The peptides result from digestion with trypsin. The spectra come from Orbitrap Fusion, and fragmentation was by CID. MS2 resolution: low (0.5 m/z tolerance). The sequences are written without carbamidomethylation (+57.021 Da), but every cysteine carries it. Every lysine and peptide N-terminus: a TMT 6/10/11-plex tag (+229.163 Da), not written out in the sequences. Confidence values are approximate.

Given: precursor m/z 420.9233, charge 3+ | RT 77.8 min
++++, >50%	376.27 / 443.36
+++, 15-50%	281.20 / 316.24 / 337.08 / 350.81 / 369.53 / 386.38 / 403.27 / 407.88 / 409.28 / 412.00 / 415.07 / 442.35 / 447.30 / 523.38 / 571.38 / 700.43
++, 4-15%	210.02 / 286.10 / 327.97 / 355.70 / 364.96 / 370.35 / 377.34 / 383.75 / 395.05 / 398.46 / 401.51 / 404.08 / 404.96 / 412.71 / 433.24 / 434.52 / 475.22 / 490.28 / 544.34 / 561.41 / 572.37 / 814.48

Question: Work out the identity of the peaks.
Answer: 376.27: y1, 447.30: y2, 561.41: y3, 281.20: y3^2, 442.35: b2, 571.38: b3, 700.43: b4, 350.81: b4^2, 814.48: b5, 407.88: b5^2, 443.36: b6^2, 544.34: y3-17, 415.07: p-18^3, 377.34: y1 iso1, 572.37: b3 iso1

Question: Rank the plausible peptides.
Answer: LVEENAK - very likely